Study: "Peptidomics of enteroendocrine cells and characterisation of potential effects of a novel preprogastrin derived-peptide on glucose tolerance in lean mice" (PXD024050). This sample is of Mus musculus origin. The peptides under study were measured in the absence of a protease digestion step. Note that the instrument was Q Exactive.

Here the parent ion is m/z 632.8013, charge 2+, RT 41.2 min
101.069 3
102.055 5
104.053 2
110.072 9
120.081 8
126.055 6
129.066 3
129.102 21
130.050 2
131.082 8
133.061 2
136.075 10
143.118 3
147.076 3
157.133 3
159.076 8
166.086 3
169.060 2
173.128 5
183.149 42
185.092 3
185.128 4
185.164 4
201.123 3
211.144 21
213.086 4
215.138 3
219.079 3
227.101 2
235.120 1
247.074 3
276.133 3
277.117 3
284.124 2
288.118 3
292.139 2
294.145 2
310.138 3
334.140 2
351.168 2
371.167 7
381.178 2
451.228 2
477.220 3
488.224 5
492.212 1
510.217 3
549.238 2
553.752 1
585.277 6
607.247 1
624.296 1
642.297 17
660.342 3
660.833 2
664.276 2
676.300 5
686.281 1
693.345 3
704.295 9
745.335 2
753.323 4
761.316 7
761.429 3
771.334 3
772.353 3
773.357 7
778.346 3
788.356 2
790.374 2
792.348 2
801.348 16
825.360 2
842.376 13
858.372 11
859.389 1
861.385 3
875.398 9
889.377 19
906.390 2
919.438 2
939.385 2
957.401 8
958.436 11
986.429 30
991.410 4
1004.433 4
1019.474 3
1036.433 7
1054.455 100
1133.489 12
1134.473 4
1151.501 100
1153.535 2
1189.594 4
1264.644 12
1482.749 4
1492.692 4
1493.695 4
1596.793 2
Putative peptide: LPPDAEGPHGQF - confident, 99%
PTMs: none
Chemical formula: C57H81N15O18
Calculated mass: 1263.5884 Da
Precursor error: -0.3 ppm
Intensity explained: 55%
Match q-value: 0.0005
Measured neutral mass: 1263.588 Da
Residues the ladder does not order: none
Fragment ions: 101.07 -> imm Q; 102.06 -> imm E; 110.07 -> imm H; 120.08 -> imm F; 166.09 -> y1; 183.15 -> a2; 185.09 -> PD-CO internal; 211.14 -> b2; 213.09 -> PD internal; 235.12 -> PH internal; 276.13 -> y2-H2O; 277.12 -> y2-NH3; 284.12 -> PDA internal; 292.14 -> GPH internal; 294.15 -> y2; 310.14 -> PPD internal; 334.14 -> y3-NH3; 351.17 -> y3; 381.18 -> PPDA internal; 488.22 -> y4; 510.22 -> PPDAE internal; 585.28 -> y5; 642.30 -> y6; 753.32 -> y7-H2O; 771.33 -> y7; 842.38 -> y8; 939.39 -> y9-H2O; 957.40 -> y9; 1054.46 -> y10; 1133.49 -> y11-H2O; 1134.47 -> y11-NH3; 1151.50 -> y11